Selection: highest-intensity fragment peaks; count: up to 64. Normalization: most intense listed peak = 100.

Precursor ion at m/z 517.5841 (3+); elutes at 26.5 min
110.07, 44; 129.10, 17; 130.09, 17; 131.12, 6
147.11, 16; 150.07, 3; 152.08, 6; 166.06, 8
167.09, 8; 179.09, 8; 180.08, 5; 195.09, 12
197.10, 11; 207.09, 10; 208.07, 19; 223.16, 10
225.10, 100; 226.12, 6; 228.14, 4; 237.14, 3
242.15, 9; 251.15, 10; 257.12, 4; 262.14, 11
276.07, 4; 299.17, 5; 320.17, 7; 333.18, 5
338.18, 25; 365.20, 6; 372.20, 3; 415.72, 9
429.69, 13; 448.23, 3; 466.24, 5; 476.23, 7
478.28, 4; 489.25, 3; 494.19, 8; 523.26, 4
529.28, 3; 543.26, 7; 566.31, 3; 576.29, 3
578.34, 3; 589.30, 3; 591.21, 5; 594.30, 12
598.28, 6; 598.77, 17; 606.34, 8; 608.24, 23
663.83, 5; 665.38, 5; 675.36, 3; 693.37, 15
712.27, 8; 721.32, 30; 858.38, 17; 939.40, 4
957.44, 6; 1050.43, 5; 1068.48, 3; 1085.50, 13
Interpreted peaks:
- 225.10: b2
- 110.07: immonium H
- 721.32: y6
- 338.18: b3
- 608.24: y5
- 858.38: y7
- 130.09: y1-NH3
- 598.77: y11-NH3(2+)
- 129.10: y1-H2O
- 147.11: y1
- 693.37: b7
- 429.69: y7(2+)
- 1085.50: y10
- 594.30: b6
- 262.14: y2
- 197.10: a2
- 207.09: b2-H2O
- 223.16: internal HI-CO
- 251.15: internal HI
- 415.72: b8(2+)
- 242.15: internal IQ
- 167.09: y3(2+)
- 320.17: b3-H2O
- 543.26: y10(2+)
- 598.28: y11-H2O(2+)
- 365.20: internal GAVH
- 333.18: y3
- 591.21: y5-NH3
- 665.38: a7
- 299.17: internal IQG
- 466.24: b4
- 663.83: y12(2+)
- 276.07: internal N(deam)C(cam)
- 257.12: internal QGA
- 523.26: b5
- 228.14: internal GAV
- 1068.48: y10-NH3
- 448.23: b4-H2O
- 675.36: b7-H2O
- 566.31: a6
- 237.14: internal VH
- 576.29: b6-H2O
Top hit: SHIQGAVHIN(deam)C(cam)ADK (very high)
Mods: deamidation on N10 and carbamidomethylation on C11 | Chemical formula: C64H103N21O22S | Theoretical neutral mass: 1549.7307 Da | Error: -0.2 ppm | Matched intensity: 79% | Species: Homo sapiens | Observed mass: 1549.730 Da

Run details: Sample: Homo sapiens. The digest was prepared with trypsin. The data were collected using HCD fragmentation.